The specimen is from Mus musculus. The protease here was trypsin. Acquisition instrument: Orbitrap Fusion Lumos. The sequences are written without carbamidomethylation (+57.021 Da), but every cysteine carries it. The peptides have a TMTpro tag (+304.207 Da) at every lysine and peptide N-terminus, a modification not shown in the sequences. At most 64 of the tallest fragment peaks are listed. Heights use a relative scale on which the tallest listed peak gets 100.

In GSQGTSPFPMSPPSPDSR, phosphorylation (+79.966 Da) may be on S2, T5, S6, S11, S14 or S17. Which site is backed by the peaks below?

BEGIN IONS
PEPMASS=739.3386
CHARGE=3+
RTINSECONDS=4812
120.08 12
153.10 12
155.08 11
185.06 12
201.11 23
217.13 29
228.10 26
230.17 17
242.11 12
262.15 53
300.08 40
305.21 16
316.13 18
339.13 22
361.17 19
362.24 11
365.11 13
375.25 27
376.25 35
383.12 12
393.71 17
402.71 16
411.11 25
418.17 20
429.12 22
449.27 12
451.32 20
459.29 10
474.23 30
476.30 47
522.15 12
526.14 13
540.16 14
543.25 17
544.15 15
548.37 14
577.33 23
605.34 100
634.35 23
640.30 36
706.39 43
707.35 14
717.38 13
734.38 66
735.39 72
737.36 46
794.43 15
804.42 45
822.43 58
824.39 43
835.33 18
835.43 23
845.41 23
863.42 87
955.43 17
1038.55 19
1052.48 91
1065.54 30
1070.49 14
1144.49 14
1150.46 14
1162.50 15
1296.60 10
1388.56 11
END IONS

S14 bears the modification, and the peptide is GSQGTSPFPMSPPS(+79.97)PDSR. Evidence: y7^2+ at 418.17 and y7 at 835.33. Fits S14. Does not fit S11. When tested against y2 at 262.15 and y4 at 474.23, the placement at S14 holds and the placement at S17 does not. y7^2+ at 418.17, b6 at 822.43 and y7 at 835.33: consistent with S14, not with S6.

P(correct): 0.99
Labelled peaks: 120.08 -> F immonium | 262.15 -> y2 | 305.21 -> cleaved tag | 316.13 -> int(PMS) | 362.24 -> b1 | 418.17 -> y7^2+ | 449.27 -> b2 | 474.23 -> y4 | 543.25 -> y5-H3PO4 | 577.33 -> b3 | 634.35 -> b4 | 640.30 -> y6-H3PO4 | 717.38 -> b5-H2O | 737.36 -> y7-H3PO4 | 794.43 -> a6 | 804.42 -> b6-H2O | 822.43 -> b6 | 824.39 -> y8-H3PO4 | 835.33 -> y7 | 955.43 -> y9-H3PO4 | 1052.48 -> y10-H3PO4 | 1150.46 -> y10 | 1296.60 -> y12-H3PO4